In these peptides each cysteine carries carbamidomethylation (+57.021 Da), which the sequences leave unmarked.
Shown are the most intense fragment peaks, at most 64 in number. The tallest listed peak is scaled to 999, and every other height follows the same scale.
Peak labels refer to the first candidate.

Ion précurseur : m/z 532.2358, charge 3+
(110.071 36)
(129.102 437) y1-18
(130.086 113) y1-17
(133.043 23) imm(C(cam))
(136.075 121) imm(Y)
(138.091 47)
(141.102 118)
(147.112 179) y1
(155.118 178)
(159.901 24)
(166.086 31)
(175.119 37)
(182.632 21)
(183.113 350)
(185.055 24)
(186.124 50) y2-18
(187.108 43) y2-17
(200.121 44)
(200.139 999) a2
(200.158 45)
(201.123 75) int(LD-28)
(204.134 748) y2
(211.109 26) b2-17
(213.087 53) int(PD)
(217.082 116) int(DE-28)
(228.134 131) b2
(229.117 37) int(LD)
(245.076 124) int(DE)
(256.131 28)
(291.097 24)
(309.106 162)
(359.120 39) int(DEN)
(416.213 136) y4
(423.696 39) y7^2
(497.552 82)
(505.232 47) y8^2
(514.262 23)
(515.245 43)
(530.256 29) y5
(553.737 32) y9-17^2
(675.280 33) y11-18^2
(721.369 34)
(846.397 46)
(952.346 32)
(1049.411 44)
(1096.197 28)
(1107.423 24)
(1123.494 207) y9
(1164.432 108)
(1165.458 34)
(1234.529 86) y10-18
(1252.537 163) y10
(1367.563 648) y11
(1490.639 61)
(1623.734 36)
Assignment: NLDENYCRNPDGK
Assignment confidence: firm, 99%
Next best: n/a
Modifications: only the fixed ones
Formula: C64H99N21O25S
Explained intensity: 73%
Bond coverage: 9 of 12
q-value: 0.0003
Protein: Plasminogen (PLG, P00747)
Observed mass: 1593.686 Da
Order not fixed by the main ion series: N1-L2, C7-R8, P10-D11

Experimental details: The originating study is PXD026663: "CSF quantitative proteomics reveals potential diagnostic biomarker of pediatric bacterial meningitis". Taxonomy: Homo sapiens. Recorded for this sample: material: cerebrospinal fluid. Digest: trypsin. MS instrument: Q Exactive. The peak lists were processed by MaxQuant, which moves fragments of known charge to their 1+ m/z.